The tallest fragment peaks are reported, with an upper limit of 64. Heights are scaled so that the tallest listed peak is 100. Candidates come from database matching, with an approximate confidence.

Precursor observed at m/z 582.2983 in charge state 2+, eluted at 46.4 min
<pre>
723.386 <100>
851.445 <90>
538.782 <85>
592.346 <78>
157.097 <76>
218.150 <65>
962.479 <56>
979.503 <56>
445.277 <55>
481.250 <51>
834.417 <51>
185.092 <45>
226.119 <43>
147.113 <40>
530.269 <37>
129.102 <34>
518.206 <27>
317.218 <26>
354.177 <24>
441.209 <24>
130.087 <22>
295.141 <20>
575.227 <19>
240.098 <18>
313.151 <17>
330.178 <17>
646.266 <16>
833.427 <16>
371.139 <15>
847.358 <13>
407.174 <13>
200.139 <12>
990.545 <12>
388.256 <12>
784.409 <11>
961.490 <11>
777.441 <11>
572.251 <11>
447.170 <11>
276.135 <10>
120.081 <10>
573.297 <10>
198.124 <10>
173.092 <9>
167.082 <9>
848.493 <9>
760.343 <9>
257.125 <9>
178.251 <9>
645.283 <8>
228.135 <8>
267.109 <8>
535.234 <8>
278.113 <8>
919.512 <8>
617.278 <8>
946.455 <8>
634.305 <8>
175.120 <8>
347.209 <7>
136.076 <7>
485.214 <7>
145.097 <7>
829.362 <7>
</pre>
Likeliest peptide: SPQQMFGAVAK
Assignment confidence: confident
PTMs: none; Observed mass: 1162.582 Da; Order taken from the database: none
Fragment assignments:
120.081 → immonium F
129.102 → y1-18
130.087 → y1-17
147.113 → y1
157.097 → a2
167.082 → b2-18
185.092 → b2
198.124 → internal-PQ-28
200.139 → y2-18
218.150 → y2
226.119 → internal-PQ
228.135 → internal-GAV
257.125 → internal-QQ
276.135 → internal-FGA
295.141 → b3-18
313.151 → b3
317.218 → y3
354.177 → internal-PQQ
388.256 → y4
407.174 → internal-QMF
441.209 → b4
445.277 → y5
530.269 → y10-17(2+)
535.234 → internal-QQMF
538.782 → y10(2+)
572.251 → b5
573.297 → precursor-18(2+)
592.346 → y6
723.386 → y7
829.362 → b8-18
834.417 → y8-17
851.445 → y8
946.455 → b9
962.479 → y9-17
979.503 → y9

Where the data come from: The material is from Moorella thermoacetica ATCC 39073. Sample details: strain: ATCC 39073. Proteolysis: trypsin. Fragmentation was carried out by HCD, with Orbitrap Fusion Lumos as the instrument.